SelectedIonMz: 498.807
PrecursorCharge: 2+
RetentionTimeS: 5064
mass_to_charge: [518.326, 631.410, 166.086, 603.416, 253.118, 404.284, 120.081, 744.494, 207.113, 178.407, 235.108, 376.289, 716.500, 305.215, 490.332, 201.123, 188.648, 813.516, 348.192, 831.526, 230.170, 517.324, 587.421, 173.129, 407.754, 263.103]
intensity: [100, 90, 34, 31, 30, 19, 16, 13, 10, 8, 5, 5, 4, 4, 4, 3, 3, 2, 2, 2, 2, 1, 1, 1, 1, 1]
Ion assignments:
- 166.086: y1 +F
- 253.118: y2 +S
- 631.410: b4
- 744.494: b5 +L
- 831.526: b6 +S
- 235.108: y2-18
- 348.192: y3-18
- 813.516: b6-18
- 603.416: a4
- 716.500: a5
- 173.129: int. LS-28
- 201.123: int. LS
- 120.081: immonium F
- 305.215: cleaved tag
Top candidate: (+304.21)-AIAALSF
Estimated confidence: probable, 90%
Matched intensity: 61%
Protein: TraB domain-containing protein (TRABD, Q9H4I3)
Taxon: Homo sapiens
Order not shown by the fragments: A1-A4

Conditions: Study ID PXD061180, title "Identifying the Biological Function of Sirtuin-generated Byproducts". The sample was prepared from Homo sapiens. Sample conditions: strain: HCT116; material: cell lysate; extract: soluble fraction after 48-58 °C heat gradient; multiplexed treatments: water control, O-acetyl-ADP-ribose, ADP-ribose, nicotinamide, NAD, AMP (1 mM each). Proteins were cut into peptides with trypsin. The peptide ions were fragmented by HCD; the mass spectrometer was Orbitrap Fusion Lumos.